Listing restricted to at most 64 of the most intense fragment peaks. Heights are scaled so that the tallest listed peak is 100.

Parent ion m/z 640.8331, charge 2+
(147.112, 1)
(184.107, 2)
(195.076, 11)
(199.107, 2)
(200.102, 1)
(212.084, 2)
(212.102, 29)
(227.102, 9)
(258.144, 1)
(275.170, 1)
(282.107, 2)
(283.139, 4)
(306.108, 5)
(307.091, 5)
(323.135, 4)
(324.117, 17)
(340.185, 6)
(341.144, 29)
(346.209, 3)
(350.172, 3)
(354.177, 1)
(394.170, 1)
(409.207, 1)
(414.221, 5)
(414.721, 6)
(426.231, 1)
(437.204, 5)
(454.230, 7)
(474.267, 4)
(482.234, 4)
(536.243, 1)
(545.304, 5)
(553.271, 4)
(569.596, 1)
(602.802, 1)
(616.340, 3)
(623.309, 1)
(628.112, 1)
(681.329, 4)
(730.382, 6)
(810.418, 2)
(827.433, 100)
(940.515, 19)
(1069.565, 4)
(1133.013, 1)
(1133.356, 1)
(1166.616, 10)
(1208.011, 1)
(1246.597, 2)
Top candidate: NPELPNAAQAQK
Match confidence: 99%
Competing matches: none close
PTMs: none | Error: -0.3 ppm | Share of listed intensity explained: 90% | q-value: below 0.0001 | Protein's organism: Homo sapiens | Residues whose order the peaks leave open: none
Assignments: 147.112 [y1] | 184.107 [a2] | 195.076 [b2-NH3] | 199.107 [internal PE-CO] | 200.102 [internal AQ] | 212.102 [b2] | 227.102 [internal PE] | 258.144 [y2-NH3] | 275.170 [y2] | 283.139 [internal PNA] | 323.135 [b3-H2O] | 324.117 [b3-NH3] | 340.185 [internal PEL] | 341.144 [b3] | 346.209 [y3] | 354.177 [internal PNAA] | 414.221 [y8++] | 414.721 [y8++ iso1] | 426.231 [a4] | 437.204 [b4-NH3] | 454.230 [b4] | 474.267 [y4] | 482.234 [internal PNAAQ] | 545.304 [y5] | 553.271 [internal PNAAQA] | 616.340 [y6] | 730.382 [y7] | 810.418 [y8-NH3] | 827.433 [y8] | 940.515 [y9] | 1069.565 [y10] | 1166.616 [y11]

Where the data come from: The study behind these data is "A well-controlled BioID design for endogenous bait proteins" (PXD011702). The sample originates from Homo sapiens. Protein cleavage by trypsin. Mass spectrometer used: Q Exactive. Fragment m/z values are singly charged equivalents where a charge could be assigned, and as recorded otherwise.